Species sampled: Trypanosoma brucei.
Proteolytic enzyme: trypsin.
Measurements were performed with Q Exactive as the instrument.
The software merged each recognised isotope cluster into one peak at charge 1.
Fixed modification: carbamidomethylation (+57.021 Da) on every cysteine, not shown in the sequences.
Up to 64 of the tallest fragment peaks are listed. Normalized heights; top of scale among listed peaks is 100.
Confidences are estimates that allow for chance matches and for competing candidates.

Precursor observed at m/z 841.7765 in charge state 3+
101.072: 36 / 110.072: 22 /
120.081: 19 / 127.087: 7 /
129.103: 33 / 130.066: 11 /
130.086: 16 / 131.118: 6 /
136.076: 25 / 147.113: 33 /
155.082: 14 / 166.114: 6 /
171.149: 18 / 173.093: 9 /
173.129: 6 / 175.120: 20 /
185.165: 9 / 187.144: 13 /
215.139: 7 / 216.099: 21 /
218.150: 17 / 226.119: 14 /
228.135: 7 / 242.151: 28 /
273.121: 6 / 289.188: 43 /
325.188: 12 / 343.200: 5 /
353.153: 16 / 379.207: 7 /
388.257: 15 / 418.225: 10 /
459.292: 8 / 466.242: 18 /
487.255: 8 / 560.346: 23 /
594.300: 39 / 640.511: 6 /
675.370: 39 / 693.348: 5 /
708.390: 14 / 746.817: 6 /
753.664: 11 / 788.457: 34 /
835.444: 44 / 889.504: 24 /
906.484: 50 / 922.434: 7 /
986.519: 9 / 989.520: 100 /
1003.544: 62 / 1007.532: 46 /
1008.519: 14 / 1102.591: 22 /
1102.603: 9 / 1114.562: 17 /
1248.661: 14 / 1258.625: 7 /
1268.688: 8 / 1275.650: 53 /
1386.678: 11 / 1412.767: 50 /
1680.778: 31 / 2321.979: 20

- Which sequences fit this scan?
  1. SQHLQLQATLQGSQNTLDTAVAAK | very strong, 99%

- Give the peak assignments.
  y1 at 147.113, y2 at 218.150, y3 at 289.188, y4 at 388.257, y5 at 459.292, y6 at 560.346, y7 at 675.370, y8 at 788.457, y9 at 889.504, y10 at 1003.544, y13 at 1275.650, b2 at 216.099, b3 at 353.153, b4 at 466.242, b5 at 594.300, b7 at 835.444, b7^2 at 418.225, b8 at 906.484, b9 at 1007.532, b11 at 1248.661, y1-18 at 129.103, y1-17 at 130.086, y10-17 at 986.519, y11-17 at 1114.562, y13-17 at 1258.625, y14-17 at 1386.678, y14-18^2 at 693.348, b9-18 at 989.520, b10-18 at 1102.603, AT-18 internal at 155.082, AT internal at 173.093, TL-28 internal at 187.144, TL internal at 215.139, LQ internal at 242.151, QGS internal at 273.121, TLQ-18 internal at 325.188, TLQ internal at 343.200, QHL internal at 379.207, immonium Q at 101.072, immonium H at 110.072

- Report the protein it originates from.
  Paraflagellar rod component Par4, putative (Tb05.45E22.830, Q57Z01), residues 443 to 466.

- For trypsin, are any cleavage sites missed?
  Missed sites: 0.

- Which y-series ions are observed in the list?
  y1, y2, y3, y4, y5, y6, y7, y8, y9, y10 and y13.